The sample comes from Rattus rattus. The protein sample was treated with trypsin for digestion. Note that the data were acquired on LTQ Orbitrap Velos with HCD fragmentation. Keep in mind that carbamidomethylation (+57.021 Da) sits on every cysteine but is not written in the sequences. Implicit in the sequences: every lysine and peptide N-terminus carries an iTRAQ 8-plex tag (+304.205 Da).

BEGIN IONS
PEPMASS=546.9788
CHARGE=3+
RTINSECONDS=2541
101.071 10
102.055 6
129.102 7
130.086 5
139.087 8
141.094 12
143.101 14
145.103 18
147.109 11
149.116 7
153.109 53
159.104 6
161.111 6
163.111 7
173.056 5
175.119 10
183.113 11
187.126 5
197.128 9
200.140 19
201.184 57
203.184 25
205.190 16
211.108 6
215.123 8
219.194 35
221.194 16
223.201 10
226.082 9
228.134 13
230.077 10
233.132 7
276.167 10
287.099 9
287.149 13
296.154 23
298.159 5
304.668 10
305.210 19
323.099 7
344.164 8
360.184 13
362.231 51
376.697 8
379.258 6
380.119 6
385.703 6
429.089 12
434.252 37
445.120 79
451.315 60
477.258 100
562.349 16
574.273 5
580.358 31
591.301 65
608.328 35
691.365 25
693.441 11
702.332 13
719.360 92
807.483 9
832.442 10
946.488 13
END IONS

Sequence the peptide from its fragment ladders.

Charge 3+ and m/z 546.9788 put the neutral mass of the precursor at 1637.915 Da.

For the y series, read from the C-terminus and start from water plus a proton (19.018):
y1 451.315: +432.297 = K(+304.21)
y2 580.358: +129.043 = E
y3 693.441: +113.083 = L/I
y4 807.483: +114.042 = N
Remainder from the last y ion to MH+: 831.44 = unidentified residues

b ions, from the N-terminus, starting at a proton (1.007):
b1 362.231: +361.224 = G with the terminal +304.21
b2 477.258: +115.027 = D
b3 591.301: +114.043 = N
b4 719.360: +128.059 = Q
b5 832.442: +113.082 = L/I
b6 946.488: +114.046 = N
Step from the last b ion to MH+ less water: 674.42 = unidentified residues

The sequence assigned to this spectrum is GDNQLNLEK, and its computed mass is 1637.920 Da. The masses do not tell L from I, so that choice is not read from the ladders.

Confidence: 0.99
Labelled peaks:
451.315,y1
580.358,y2
693.441,y3
807.483,y4
362.231,b1
477.258,b2
591.301,b3
719.360,b4
832.442,b5
946.488,b6
562.349,y2-H2O
574.273,b3-NH3
702.332,b4-NH3
691.365,a4
101.071,immonium Q
102.055,immonium E
305.210,intact tag